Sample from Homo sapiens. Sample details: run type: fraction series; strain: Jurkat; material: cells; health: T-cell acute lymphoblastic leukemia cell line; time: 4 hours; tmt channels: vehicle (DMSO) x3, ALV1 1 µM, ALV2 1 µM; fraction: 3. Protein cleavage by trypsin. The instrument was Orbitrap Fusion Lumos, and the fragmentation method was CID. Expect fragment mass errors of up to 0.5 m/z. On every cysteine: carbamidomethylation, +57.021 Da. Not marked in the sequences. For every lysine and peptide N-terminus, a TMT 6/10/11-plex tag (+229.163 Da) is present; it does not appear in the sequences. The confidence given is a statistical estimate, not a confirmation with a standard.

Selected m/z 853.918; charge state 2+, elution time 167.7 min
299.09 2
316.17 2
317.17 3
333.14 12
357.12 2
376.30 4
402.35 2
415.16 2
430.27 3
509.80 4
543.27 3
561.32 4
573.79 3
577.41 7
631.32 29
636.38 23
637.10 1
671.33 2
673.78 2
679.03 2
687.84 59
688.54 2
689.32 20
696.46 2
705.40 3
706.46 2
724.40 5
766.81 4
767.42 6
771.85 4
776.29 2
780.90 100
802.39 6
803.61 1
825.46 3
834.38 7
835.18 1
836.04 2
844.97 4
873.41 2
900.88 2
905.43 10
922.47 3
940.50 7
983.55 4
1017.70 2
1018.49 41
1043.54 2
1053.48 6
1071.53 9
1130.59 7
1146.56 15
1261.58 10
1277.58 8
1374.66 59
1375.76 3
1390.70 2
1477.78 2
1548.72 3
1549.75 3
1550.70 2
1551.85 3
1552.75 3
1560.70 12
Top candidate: MTDQEAIQDLWQ (0.99)
Calculated mass: 1705.8184 Da
Intensity explained: 41%
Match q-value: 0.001
Protein: Nucleophosmin (NPM1, P06748)
Species: Homo sapiens
Specificity: one end was not made by the enzyme
Peak labels: 333.14 = y2, 561.32 = y4, 689.32 = y5, 802.39 = y6, 873.41 = y7, 1130.59 = y9, 577.41 = b3, 705.40 = b4, 834.38 = b5, 905.43 = b6, 1018.49 = b7, 1146.56 = b8, 1261.58 = b9, 1374.66 = b10, 1560.70 = b11, 316.17 = y2-NH3, 543.27 = y4-H2O, 671.33 = y5-H2O, 844.97 = precursor-H2O^2, 835.18 = b5 13C, 1375.76 = b10 13C